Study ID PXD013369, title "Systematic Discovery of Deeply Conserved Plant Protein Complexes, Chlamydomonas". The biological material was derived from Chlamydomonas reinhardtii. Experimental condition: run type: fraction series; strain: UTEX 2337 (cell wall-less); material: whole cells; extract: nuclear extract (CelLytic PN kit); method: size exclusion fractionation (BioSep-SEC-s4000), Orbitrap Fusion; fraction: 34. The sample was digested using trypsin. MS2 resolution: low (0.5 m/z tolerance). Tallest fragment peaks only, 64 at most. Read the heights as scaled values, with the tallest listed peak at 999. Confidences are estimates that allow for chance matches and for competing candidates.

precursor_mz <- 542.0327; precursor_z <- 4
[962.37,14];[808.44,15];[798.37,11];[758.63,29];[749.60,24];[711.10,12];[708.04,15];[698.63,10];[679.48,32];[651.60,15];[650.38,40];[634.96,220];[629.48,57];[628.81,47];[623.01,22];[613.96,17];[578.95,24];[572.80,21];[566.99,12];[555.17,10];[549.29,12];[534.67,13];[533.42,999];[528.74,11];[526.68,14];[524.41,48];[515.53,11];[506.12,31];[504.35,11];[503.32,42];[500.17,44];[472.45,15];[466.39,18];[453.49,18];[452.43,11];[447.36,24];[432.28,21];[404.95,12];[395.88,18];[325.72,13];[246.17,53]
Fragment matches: y2 +VK (246.17); y4 +AD (432.28); y5 +A (503.32); b11++ (623.01); b12++ +L (679.48); b18-H2O+++ or b18-NH3+++ (634.96); y5 13C (504.35)
Best hit: QASHLLKYDSTLGTFAADVK
Confidence: 0.90
Modifications: none | Calculated monoisotopic mass: 2164.1164 Da | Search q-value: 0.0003 | Source protein: Glyceraldehyde-3-phosphate dehydrogenase A, chloroplastic (GAPA, P50362) | Location: 77-96 | Taxon: Chlamydomonas reinhardtii | Observed mass: 2164.102 Da | Residues whose order the peaks leave open: Q1-T11, G13-F15, A17-D18, V19-K20